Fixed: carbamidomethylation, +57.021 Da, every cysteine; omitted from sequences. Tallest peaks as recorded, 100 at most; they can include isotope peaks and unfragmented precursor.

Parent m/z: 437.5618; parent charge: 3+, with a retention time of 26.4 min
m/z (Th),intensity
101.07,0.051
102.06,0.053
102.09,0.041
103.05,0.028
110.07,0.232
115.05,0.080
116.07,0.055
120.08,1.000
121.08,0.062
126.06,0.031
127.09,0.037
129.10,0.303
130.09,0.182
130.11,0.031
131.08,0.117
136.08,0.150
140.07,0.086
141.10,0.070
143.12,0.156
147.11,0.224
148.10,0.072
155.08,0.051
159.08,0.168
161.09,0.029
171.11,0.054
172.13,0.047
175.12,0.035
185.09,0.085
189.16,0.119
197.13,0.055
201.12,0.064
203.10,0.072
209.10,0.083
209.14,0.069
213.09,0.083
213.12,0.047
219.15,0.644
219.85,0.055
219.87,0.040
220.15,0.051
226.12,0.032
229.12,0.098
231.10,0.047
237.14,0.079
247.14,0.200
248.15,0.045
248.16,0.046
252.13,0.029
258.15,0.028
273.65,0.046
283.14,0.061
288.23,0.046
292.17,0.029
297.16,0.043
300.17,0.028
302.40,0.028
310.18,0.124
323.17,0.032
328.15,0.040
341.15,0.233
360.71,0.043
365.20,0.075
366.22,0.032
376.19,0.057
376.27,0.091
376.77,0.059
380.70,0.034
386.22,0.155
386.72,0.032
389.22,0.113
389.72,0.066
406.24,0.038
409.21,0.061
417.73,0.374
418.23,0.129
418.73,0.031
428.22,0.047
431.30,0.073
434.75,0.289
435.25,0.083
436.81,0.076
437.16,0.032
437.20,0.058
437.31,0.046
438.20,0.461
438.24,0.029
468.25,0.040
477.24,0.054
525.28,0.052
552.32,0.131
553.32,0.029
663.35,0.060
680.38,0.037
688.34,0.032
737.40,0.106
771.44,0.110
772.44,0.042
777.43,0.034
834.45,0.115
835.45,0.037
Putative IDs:
- FVETPGQK(gg)YK | firm
Modifications: a diglycine remnant of ubiquitin on K8
Formula: C60H91N15O18
Intensity explained: 53%
Backbone bonds with an ion: 8 of 9
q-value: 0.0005
From protein: Lupus La protein (SSB, P05455)
Position in protein: 167-176
Observed mass: 1309.664 Da
Stretches of unproven order: F1-V2
Fragment ions: imm(Q) = 101.07 | imm(E) = 102.06 | imm(F) = 120.08 | imm(F) 13C = 121.08 | internal-PG-CO = 127.09 | y1-H2O = 129.10 | y1-NH3 = 130.09 | y1-H2O 13C = 130.11 | imm(Y) = 136.08 | y1 = 147.11 | internal-PG = 155.08 | internal-VE-CO = 201.12 | internal-ET-CO = 203.10 | internal-ET-H2O = 213.09 | a2 = 219.15 | a2 13C = 220.15 | internal-VE = 229.12 | internal-ET = 231.10 | b2 = 247.14 | b2 13C = 248.15 | internal-PGQ = 283.14 | y2-H2O = 292.17 | y2 = 310.18 | internal-ETP = 328.15 | b3 = 376.19 | y6-NH3²⁺ = 409.21 | y6²⁺ = 417.73 | y6²⁺ 13C = 418.23 | y6²⁺ 13C2 = 418.73 | internal-GQK(gg) = 428.22 | y7²⁺ = 468.25 | b4 = 477.24 | internal-PGQK(gg) = 525.28 | y3 = 552.32 | y3 13C = 553.32 | y4-NH3 = 663.35 | y4 = 680.38 | internal-PGQK(gg)Y = 688.34 | y5 = 737.40 | y6 = 834.45 | y6 13C = 835.45

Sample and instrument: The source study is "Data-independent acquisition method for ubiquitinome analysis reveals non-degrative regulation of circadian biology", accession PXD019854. The sample analysed here came from Homo sapiens. The sample: strain: U2OS; material: cells; treatment: MG132 (proteasome inhibitor); dose: 10 µM; time: 4 h; medium: DMEM with 10% fetal bovine serum; extract: diGly (K-ε-GG) antibody enrichment; fraction: pool P2. The protease used was trypsin. Setup: Q Exactive, HCD.